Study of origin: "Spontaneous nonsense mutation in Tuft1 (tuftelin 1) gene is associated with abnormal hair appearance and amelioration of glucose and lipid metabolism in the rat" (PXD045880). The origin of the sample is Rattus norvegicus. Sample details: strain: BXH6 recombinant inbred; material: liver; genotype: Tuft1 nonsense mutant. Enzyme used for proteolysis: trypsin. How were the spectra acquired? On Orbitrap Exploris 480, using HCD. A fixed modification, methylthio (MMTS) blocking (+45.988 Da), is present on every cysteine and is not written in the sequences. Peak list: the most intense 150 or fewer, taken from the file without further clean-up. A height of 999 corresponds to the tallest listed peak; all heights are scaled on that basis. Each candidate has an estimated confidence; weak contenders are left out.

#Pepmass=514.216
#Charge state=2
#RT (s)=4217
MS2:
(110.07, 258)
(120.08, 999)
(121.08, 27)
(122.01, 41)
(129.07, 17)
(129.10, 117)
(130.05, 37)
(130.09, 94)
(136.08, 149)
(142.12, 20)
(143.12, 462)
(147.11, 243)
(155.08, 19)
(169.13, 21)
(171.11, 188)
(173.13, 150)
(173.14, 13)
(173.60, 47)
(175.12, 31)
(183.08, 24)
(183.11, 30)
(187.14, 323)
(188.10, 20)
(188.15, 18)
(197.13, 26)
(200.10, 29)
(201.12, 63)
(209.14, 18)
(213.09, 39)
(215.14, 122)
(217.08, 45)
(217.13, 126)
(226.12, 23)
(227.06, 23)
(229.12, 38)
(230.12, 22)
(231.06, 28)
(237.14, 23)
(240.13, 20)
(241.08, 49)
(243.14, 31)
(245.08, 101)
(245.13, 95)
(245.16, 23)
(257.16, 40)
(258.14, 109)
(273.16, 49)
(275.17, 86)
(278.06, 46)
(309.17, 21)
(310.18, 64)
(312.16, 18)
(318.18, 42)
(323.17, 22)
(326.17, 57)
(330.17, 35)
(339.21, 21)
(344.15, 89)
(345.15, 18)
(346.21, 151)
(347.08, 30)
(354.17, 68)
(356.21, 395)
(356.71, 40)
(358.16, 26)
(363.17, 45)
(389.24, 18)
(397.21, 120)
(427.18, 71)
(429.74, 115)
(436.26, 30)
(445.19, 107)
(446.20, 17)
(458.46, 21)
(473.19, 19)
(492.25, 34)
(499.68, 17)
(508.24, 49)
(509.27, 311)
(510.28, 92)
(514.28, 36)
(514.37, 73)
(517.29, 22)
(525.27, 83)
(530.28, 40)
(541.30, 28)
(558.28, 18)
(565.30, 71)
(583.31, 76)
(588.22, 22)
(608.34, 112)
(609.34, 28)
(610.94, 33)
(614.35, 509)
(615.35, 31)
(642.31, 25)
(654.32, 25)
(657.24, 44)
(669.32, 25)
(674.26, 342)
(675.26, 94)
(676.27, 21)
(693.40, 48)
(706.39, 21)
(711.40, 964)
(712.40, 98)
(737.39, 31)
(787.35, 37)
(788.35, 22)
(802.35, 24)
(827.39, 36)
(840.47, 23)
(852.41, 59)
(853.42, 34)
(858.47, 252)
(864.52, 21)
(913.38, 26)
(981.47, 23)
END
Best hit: [Gln->pyro-Glu]-QEICQSYK
Confidence: 99%
Modifications: cyclisation to pyroglutamate on the N-terminus | Chemical formula: C43H66N10O15S2 | Monoisotopic mass: 1026.4151 Da | Matched intensity: 16% | Measured neutral mass: 1026.417 Da | Order taken from the database: Q1-E2
Peak assignments: 129.10 y1-H2O, 130.09 y1-NH3, 136.08 imm Y, 147.11 y1, 213.09 a2, 241.08 b2, 310.18 y2, 326.17 a3, 354.17 b3, 397.21 y3, 508.24 y4-NH3, 525.27 y4, 657.24 y5-NH3, 674.26 y5, 675.26 y5 isotope, 787.35 y6, 788.35 y6 isotope